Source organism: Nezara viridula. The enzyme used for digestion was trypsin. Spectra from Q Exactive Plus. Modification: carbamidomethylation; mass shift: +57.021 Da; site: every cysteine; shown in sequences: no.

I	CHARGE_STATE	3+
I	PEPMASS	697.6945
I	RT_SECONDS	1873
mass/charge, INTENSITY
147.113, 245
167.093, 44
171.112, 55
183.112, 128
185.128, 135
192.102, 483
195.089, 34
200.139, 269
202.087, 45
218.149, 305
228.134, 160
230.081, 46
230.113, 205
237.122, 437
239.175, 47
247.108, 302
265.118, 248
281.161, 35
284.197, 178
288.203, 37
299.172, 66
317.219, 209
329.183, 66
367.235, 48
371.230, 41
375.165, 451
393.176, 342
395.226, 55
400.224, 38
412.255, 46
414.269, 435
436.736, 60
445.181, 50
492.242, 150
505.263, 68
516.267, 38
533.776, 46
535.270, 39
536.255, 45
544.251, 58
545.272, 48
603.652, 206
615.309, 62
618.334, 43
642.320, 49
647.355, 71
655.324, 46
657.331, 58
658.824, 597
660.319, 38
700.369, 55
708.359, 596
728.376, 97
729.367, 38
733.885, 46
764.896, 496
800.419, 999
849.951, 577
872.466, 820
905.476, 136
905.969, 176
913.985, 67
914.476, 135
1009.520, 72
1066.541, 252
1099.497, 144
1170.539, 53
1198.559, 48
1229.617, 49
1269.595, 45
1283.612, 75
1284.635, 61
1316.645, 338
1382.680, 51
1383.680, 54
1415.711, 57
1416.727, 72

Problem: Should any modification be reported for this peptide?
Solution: No, none.

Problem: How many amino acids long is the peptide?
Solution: Residue count: 19.

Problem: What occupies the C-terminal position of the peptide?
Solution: Lysine [K].

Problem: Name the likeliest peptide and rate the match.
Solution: {"YTQVALVSYGHPQCGIVAK": "99%"}

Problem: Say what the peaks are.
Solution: y15++ 800.419, y8 872.466, b12++ 658.824, y13++ 708.359, y16++ 849.951, y14++ 764.896, b3-H2O 375.165, a2 237.122, b3 393.176, b12 1316.645, y2 218.149, b2-H2O 247.108, y2-H2O 200.139, y10 1066.541, b2 265.118, y1 147.113, y3 317.219, int. TQ 230.113, int. VAL 284.197, int. QV 228.134, b4 492.242, y17-NH3++ 905.476, int. AL 185.128, y9 1009.520, y6 647.355, y9++ 505.263, y17++ 913.985, int. QVA 299.172, int. TQV 329.183, y11++ 615.309, y8++ 436.736, y13 1415.711, int. VA 171.112, int. SYGH 445.181, y11 1229.617, b5-H2O 545.272, int. PQCGIV 655.324, y10++ 533.776, int. QVAL 412.255, int. GH-CO 167.093, int. ALVS 371.230, int. GH 195.089

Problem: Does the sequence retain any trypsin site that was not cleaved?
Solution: None were missed.

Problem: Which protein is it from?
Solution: Peptidase S1 domain-containing protein (NEZAVI_LOCUS10082, A0A9P0HFB8), residues 250 to 268 (shared; other genes: 1).